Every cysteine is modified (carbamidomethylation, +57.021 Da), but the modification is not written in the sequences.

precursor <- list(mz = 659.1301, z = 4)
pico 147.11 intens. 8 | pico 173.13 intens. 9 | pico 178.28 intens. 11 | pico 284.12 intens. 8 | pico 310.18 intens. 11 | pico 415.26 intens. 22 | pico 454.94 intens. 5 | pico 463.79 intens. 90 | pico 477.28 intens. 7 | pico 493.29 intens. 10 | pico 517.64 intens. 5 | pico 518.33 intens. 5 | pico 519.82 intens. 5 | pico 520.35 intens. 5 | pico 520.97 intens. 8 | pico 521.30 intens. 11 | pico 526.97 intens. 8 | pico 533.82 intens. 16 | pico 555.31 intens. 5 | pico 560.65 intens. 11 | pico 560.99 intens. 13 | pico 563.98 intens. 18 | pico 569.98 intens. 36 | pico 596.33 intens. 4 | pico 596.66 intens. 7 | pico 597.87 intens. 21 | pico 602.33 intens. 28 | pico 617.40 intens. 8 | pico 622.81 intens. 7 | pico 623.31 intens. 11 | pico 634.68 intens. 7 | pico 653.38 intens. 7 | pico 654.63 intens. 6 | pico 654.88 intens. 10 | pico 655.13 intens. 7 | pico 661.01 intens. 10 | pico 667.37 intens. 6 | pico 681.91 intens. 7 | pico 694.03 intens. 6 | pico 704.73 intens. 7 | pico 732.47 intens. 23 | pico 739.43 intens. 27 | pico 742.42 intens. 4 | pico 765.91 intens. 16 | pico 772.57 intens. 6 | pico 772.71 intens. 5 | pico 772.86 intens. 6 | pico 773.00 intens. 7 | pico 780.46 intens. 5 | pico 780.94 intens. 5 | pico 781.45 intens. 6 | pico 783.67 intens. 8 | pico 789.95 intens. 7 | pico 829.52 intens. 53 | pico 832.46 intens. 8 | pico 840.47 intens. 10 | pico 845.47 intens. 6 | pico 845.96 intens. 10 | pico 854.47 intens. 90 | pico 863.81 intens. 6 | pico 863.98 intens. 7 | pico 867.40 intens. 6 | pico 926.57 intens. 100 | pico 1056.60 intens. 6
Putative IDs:
1) RRLFPPWIKPADTEPPPLLVYK 99%
Modifications: none
Molecular formula: C128H197N31O29
Precursor mass error: +0.7 ppm
Matched intensity: 76%
Bond coverage: 13 of 21
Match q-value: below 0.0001
Order taken from the database: R1-W7, P10-A11, P17-L18
Fragment ions:
- 147.11: y1
- 284.12: internal PAD
- 310.18: y2
- 415.26: y7^2+
- 454.94: b11^3+
- 463.79: y8^2+
- 477.28: b7^2+
- 493.29: b12^3+
- 518.33: internal PPPLL
- 520.35: internal PPLLV
- 526.97: b13^3+
- 533.82: b8^2+
- 560.99: y15^3+
- 569.98: b14^3+
- 597.87: b9^2+
- 602.33: b15^3+
- 617.40: internal PPPLLV
- 634.68: b16^3+
- 653.38: b5-NH3
- 654.63: p-H2O^4+
- 654.88: p-NH3^4+
- 655.13: p-NH3^4+ isotope
- 681.91: b11^2+
- 704.73: b18^3+
- 732.47: y6
- 739.43: b12^2+
- 742.42: b19^3+
- 780.94: b13-H2O^2+
- 781.45: b13-H2O^2+ isotope
- 789.95: b13^2+
- 829.52: y7
- 845.47: b14-H2O^2+
- 845.96: b14-NH3^2+
- 854.47: b14^2+
- 926.57: y8
- 1056.60: b18^2+

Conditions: Organisms in this study: Homo sapiens and Mus musculus. PAC digest on HILIC beads (KingFisher) with trypsin; nanoLC on 25 cm Aurora C18 column, 70 min gradient; Orbitrap Fusion Lumos, DIA mode (45 windows). Sample conditions: genotype: JMJD5 catalytically dead mutant. Proteolysis: trypsin. Run on Orbitrap Fusion Lumos, fragmented with HCD.